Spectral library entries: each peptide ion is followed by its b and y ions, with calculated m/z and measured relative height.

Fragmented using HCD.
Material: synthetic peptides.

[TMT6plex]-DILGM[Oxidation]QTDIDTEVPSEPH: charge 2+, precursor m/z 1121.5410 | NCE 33
156.077	33	y1
253.130	100	y2
345.197	18	b1
382.172	5	y3
458.281	14	b2
566.257	71	y5
571.365	18	b3
628.387	8	b4
665.325	11	y6
775.422	5	b5
895.416	6	y8
903.481	6	b6
1004.528	5	b7
1119.555	16	b8
1232.639	6	b9
1347.666	6	b10
1577.757	7	b12
1676.825	8	b13

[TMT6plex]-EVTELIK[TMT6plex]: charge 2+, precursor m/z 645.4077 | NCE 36
359.213	96	b1
376.276	100	y1
458.281	54	b2
489.360	49	y2
559.329	28	b3
602.444	48	y3
688.371	82	b4
731.486	26	y4
801.456	80	b5
832.534	57	y5
914.540	49	b6
931.603	42	y6

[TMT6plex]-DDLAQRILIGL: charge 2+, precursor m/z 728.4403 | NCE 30
132.102	2	y1
189.123	7	y2
302.207	9	y3
345.197	29	b1
460.224	80	b2
464.756	36	b6++
521.298	18	b7++
573.308	15	b3
577.840	64	b8++
634.382	100	b9++
644.345	22	b4
662.893	40	b10++
684.477	5	y6
772.404	9	b5
812.535	7	y7
883.572	14	y8
996.656	57	y9
1041.589	4	b7
1111.683	23	y10
1154.673	6	b8

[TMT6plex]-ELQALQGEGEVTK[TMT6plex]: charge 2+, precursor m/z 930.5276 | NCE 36
359.213	85	b1
376.276	58	y1
472.297	56	b2
477.323	62	y2
576.392	34	y3
600.355	100	b3
671.393	94	b4
705.434	12	y4
762.456	57	y5
784.477	61	b5
912.535	52	b6
948.520	73	y7
1076.578	38	y8
1098.599	16	b8
1260.700	21	y10
1284.663	15	b10

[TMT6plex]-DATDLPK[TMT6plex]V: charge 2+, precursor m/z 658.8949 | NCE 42
345.197	35	b1
416.234	11	b2
475.344	6	y2
517.282	9	b3
572.397	58	y3
600.355	5	b7++
632.309	100	b4
685.481	21	y4
745.393	22	b5
800.508	3	y5
842.446	2	b6
901.556	2	y6
972.593	3	y7

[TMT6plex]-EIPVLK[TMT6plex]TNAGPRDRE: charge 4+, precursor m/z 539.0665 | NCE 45
148.060	2	y1
304.162	27	y2
336.675	2	y5++
359.213	66	b1
365.186	2	y6++
400.704	3	y7++
419.188	6	y3
457.726	1	y8++
472.297	100	b2
508.249	3	y9++
528.972	1	y12+++
561.323	15	y13+++
569.350	7	b3
569.884	11	b6++
599.018	3	y14+++
617.368	5	b13+++
620.407	3	b7++
668.418	27	b4
677.429	4	b8++
743.420	2	y11++
781.502	5	b5
841.481	5	y13++

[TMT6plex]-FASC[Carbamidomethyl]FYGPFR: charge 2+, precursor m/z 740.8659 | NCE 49
175.119	100	y1
322.187	9	y2
377.239	75	b1
419.240	20	y3
448.276	64	b2
476.262	31	y4
535.308	56	b3
639.325	19	y5
695.338	77	b4
786.393	11	y6
842.407	34	b5
1005.470	10	b6
1033.456	5	y8
1104.493	10	y9

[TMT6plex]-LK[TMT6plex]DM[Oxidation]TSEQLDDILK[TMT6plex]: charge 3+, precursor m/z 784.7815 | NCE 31
343.254	8	b1
350.760	6	b2++
376.276	67	y1
408.273	100	b3++
481.791	6	b4++
489.360	75	y2
532.315	8	b5++
575.831	11	b6++
602.444	46	y3
640.352	29	b7++
695.885	2	y10++
704.381	55	b8++
717.471	45	y4
760.923	26	b9++
815.539	7	b3
818.437	24	b10++
832.498	51	y5
875.950	32	b11++
932.492	13	b12++
945.582	22	y6
989.034	5	b13++
1073.640	6	y7
1202.683	2	y8
1289.715	5	y9
1390.763	2	y10

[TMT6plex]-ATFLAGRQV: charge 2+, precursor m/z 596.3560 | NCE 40
118.086	7	y1
246.145	16	y2
301.207	64	b1
402.255	52	b2
459.267	17	y4
473.787	30	b7++
530.305	21	y5
549.323	100	b3
643.389	12	y6
662.407	68	b4
733.445	36	b5
790.457	43	y7
891.505	12	y8

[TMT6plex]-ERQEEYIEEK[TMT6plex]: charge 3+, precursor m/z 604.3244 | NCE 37
258.161	11	b2++
322.190	5	b3++
359.213	6	b1
376.276	69	y1
386.711	29	b4++
451.232	70	b5++
505.318	56	y2
515.314	6	b2
532.764	52	b6++
589.306	26	b7++
634.361	100	y3
653.827	39	b8++
718.349	21	b9++
726.880	11	y9++
747.445	33	y4
772.415	6	b4
901.458	19	b5
910.508	27	y5
1039.551	10	y6
1064.521	21	b6
1168.594	4	y7
1177.605	9	b7
1306.648	8	b8
1435.690	7	b9

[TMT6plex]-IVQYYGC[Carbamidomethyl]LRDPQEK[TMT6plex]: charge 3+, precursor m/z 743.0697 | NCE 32
253.163	2	y2++
343.254	49	b1
365.718	10	y4++
376.276	25	y1
423.232	2	y5++
442.323	21	b2
501.283	2	y6++
505.318	13	y2
557.825	3	y7++
570.381	21	b3
633.377	6	y3
637.840	2	y8++
666.351	9	y9++
691.876	12	b9++
730.430	100	y4
733.445	20	b4
747.882	11	y10++
749.390	91	b10++
829.414	15	y11++
845.457	12	y5
861.945	3	b12++
893.443	23	y12++
896.508	9	b5
926.467	10	b13++
942.977	49	y13++
953.529	7	b6
1001.558	1	y6
1113.560	6	b7
1331.694	1	y9
1497.772	3	b10

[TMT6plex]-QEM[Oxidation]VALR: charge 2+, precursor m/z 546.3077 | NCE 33
175.119	100	y1
288.203	6	y2
358.229	24	b1
359.240	8	y3
367.697	4	y6++
458.309	8	y4
487.271	34	b2
605.344	8	y5
634.307	13	b3
733.375	16	b4
734.387	11	y6
804.412	26	b5
917.496	14	b6

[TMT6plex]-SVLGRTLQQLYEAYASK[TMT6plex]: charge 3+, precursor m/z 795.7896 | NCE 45
317.202	68	b1
371.742	20	b5++
376.276	73	y1
416.271	74	b2
422.266	7	b6++
463.308	98	y2
478.808	7	b7++
529.355	70	b3
534.345	91	y3
542.837	35	b8++
586.376	32	b4
606.867	100	b9++
663.409	60	b10++
697.408	50	y4
742.477	9	b5
744.940	45	b11++
768.445	48	y5
809.462	73	b12++
843.525	5	b6
844.980	20	b13++
897.488	27	y6
956.609	16	b7
1060.551	23	y7
1084.668	25	b8
1173.635	10	y8
1212.726	15	b9
1301.694	4	y9
1325.810	6	b10
1488.874	3	b11
1617.916	11	b12